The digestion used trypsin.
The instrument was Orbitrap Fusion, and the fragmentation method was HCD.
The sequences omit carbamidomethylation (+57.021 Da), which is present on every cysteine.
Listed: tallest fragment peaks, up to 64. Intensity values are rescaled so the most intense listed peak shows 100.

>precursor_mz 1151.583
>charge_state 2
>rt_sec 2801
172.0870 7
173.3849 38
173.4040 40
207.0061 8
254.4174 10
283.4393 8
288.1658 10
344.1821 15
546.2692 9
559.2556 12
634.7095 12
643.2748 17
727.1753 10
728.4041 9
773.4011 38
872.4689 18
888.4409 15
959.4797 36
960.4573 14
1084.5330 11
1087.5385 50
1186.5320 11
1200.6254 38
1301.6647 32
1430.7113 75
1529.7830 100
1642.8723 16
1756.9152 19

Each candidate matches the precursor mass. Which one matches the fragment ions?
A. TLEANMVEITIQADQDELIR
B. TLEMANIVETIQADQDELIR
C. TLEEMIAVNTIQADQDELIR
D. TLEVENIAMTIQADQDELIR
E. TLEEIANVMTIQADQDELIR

Option B: TLEMANIVETIQADQDELIR. Per candidate, the matched b and y ions number 8 for A, 13 for B, 7 for C, 7 for D and 7 for E.

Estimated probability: 99%
Annotated peaks: 1529.7830 [y13], 1430.7113 [y12], 1087.5385 [y9], 1200.6254 [y10], 773.4011 [b7], 959.4797 [y8], 1301.6647 [y11], 1756.9152 [y15], 872.4689 [b8], 643.2748 [b6-NH3], 1642.8723 [y14], 344.1821 [b3], 888.4409 [y7], 1084.5330 [b10-H2O], 546.2692 [b5]